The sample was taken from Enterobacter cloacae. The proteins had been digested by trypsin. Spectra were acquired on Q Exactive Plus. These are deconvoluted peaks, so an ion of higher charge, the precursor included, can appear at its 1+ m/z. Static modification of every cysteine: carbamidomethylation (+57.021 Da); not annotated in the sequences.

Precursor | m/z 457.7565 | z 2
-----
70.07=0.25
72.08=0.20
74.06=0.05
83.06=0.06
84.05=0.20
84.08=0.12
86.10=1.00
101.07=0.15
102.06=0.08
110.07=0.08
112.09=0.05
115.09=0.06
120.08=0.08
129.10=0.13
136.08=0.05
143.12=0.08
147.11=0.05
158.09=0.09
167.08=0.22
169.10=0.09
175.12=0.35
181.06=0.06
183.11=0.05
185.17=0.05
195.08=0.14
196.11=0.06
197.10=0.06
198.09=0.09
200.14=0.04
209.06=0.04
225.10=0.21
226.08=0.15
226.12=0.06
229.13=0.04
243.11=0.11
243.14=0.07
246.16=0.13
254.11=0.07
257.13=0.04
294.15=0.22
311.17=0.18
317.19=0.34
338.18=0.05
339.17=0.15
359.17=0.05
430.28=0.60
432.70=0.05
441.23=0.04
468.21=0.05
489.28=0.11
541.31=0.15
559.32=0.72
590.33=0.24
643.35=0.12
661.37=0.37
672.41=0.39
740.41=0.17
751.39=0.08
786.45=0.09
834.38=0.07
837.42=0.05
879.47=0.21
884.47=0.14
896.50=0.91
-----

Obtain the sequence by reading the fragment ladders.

Charge 2+ and m/z 457.7565 put the neutral mass of the precursor at 913.498 Da.

We read the y series from the C-terminus, starting from water plus a proton (19.018):
y1 175.12: +156.10 = R
y2 246.16: +71.04 = A
y3 317.19: +71.03 = A
y4 430.28: +113.09 = L/I
y5 559.32: +129.04 = E
y6 672.41: +113.09 = L/I
y7 786.45: +114.04 = N
Spacing between the final y ion and MH+: 128.06 = Q

We match the spectrum to QNIELAAR, calculated mass 913.498 Da. Telling L from I takes more than these masses.

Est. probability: 99%
Peak annotations: y1 = 175.12, y2 = 246.16, y3 = 317.19, y4 = 430.28, y5 = 559.32, y6 = 672.41, y7 = 786.45, b2 = 243.11, y1-NH3 = 158.09, y2-NH3 = 229.13, y5-H2O = 541.31, b2-H2O = 225.10, b2-NH3 = 226.08, b3-H2O = 338.18, b3-NH3 = 339.17, b4-NH3 = 468.21, a1 = 101.07, internal IE = 243.14, immonium E-H2O = 84.05, immonium L/I = 86.10, immonium E = 102.06, immonium R-NH3 = 112.09